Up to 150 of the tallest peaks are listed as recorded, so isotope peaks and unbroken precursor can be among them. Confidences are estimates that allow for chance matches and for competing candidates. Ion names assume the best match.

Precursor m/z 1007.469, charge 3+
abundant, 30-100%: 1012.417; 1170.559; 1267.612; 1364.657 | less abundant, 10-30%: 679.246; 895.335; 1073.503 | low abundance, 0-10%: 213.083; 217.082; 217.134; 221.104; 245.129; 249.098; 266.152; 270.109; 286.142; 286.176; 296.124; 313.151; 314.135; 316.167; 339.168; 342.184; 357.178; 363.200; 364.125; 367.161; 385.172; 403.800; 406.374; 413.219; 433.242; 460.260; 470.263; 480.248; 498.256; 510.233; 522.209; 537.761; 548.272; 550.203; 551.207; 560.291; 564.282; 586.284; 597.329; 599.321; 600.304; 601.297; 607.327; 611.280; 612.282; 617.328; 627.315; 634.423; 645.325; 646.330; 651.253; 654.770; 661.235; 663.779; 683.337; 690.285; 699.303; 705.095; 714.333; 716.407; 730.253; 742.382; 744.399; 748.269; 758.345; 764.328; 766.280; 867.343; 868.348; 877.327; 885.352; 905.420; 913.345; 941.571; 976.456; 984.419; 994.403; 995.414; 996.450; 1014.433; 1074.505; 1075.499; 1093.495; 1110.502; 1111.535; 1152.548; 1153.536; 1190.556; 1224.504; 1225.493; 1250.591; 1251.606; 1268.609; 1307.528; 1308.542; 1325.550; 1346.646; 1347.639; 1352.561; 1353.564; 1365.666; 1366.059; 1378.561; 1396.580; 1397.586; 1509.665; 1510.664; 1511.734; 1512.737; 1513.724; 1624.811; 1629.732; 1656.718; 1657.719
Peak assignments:
y_4	510.23
y_5	611.28
y_6	758.35
y_7	905.42
y_8	976.46
y_9	1073.50
y_10	1170.56
y_11	1267.61
y_12	1364.66
y_13	1511.73
y_14	1624.81
b_2	249.10
b_3	364.13
b_4	550.20
b_5	679.25
b_6	766.28
b_7	913.35
b_8	1012.42
b_10	1224.50
b_11	1325.55
b_12	1396.58
b_13	1509.67
b_14	1656.72
y_10-H2O	1152.55
y_10-NH3	1153.54
y_11-NH3	1250.59
y_12-H2O	1346.65
y_12-NH3	1347.64
b_5-H2O	661.24
b_6-H2O	748.27
b_7-H2O	895.34
b_8-H2O	994.40
b_11-H2O	1307.53
b_12-H2O	1378.56
b_12-NH3++	690.29
a_2	221.10
a_4	522.21
a_5	651.25
a_7	885.35
a_8	984.42
internal ES	217.08
internal FP-CO	217.13
internal FP	245.13
internal PPA	266.15
internal TAL	286.18
internal PDT-H2O	296.12
internal PDT	314.14
internal PAF	316.17
internal FPP	342.18
internal PPPA	363.20
internal PDTA	385.17
internal PPAF	413.22
internal TALF	433.24
internal PDTAL	498.26
internal PPAFF	560.29
internal PAFFT	564.28
internal PPPPAF	607.33
internal PDTALF	645.33
b_4 M+1	551.21
y_5 M+1	612.28
internal PDTALF M+1	646.33
b_8-H2O M+1	995.41
y_9 M+1	1074.51
y_11 M+1	1268.61
b_11-H2O M+1	1308.54
y_12 M+1	1365.67
b_12 M+1	1397.59
b_13 M+1	1510.66
y_13 M+1	1512.74
b_14 M+1	1657.72
First choice: [Gln->pyro-Glu]-QHDWESFVPDTALFPPPPAFFTGYDR, probability 0.99
Modified residues: cyclisation to pyroglutamate on the N-terminus | Molecular formula: C145H190N32O40 | Theoretical neutral mass: 3019.3817 Da | Intensity explained: 93% | Bond coverage: 20 of 25 | Protein match: SPRY domain-containing protein (SMACR_00196, A0A8S9A6K9) | Residues: 204-229

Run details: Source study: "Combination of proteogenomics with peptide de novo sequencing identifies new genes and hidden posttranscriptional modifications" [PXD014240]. Organism of origin: Sordaria macrospora. Sample details: strain: R19027 (wild type); genotype: wild type; genome: PRJNA391581; material: mycelium; time: 7 days; medium: BMM liquid medium; method: trypsin digestion, pH 8. enzyme=trypsin.